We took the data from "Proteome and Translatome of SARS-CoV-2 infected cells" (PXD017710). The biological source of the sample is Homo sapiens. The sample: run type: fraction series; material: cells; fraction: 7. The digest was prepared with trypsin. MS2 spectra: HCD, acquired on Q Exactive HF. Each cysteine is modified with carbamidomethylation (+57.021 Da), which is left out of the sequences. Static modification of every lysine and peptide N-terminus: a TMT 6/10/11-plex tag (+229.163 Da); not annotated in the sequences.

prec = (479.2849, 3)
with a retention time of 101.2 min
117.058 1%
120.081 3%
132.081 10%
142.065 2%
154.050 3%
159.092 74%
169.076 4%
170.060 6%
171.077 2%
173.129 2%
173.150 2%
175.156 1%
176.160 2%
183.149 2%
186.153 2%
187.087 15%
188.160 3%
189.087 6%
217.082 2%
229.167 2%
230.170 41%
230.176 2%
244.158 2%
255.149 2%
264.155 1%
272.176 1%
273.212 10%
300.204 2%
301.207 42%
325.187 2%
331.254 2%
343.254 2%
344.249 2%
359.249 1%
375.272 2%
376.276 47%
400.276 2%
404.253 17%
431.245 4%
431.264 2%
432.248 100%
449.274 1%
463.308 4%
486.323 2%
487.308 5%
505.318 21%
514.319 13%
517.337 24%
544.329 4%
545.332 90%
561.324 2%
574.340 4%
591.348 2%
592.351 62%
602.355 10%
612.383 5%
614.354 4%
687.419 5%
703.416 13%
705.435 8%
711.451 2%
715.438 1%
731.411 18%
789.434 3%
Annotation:
m/z 159.092: immonium W
m/z 189.087: int. SE-CO
m/z 217.082: int. SE
m/z 230.170: tag ion
m/z 244.158: y2-H2O^2+
m/z 273.212: a1
m/z 301.207: b1
m/z 359.249: y1-NH3
m/z 376.276: y1
m/z 404.253: a2
m/z 432.248: b2
m/z 487.308: y2-H2O
m/z 505.318: y2
m/z 517.337: a3
m/z 545.332: b3
m/z 574.340: y3-H2O
m/z 592.351: y3
m/z 687.419: y4-H2O
m/z 703.416: a4
m/z 705.435: y4
m/z 731.411: b4
Suggested sequence: AMLWLSEK, 0.99
PTMs: only the fixed ones
Molecular formula: C61[13C]8H112N12[15N]2O16S
Mass error: +1.3 ppm
Share of listed intensity explained: 81%
Bonds covered: 7 of 7
Measured neutral mass: 1434.833 Da